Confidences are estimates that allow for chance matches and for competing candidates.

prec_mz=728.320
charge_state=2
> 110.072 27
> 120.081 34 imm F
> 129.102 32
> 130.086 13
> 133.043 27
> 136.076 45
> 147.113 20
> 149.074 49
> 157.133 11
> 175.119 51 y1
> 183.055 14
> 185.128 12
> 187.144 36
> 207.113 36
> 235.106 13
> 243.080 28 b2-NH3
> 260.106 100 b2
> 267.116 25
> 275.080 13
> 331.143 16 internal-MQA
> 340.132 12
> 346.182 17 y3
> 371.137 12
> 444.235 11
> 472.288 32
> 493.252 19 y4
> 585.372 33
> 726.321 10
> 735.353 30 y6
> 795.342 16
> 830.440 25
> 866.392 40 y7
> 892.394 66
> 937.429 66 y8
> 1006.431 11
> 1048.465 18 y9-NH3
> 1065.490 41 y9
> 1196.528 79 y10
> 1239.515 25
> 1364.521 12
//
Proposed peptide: MQMQAMNQFGNR [99%]
Calculated monoisotopic mass: 1454.6217 Da
Bonds covered: 8 of 11
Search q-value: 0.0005
Neutral mass: 1454.625 Da

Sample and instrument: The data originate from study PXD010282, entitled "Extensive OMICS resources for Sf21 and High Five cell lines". Species listed for the study: Spodoptera frugiperda and Trichoplusia ni. The sample: strain: Sf21; material: cells; extract: tryptic peptides, high pH reversed-phase prefractionated; method: MaxQuant Andromeda peak list, HCD FTMS. Digested with trypsin. Where isotope peaks gave a fragment's charge, it was converted to its singly charged m/z.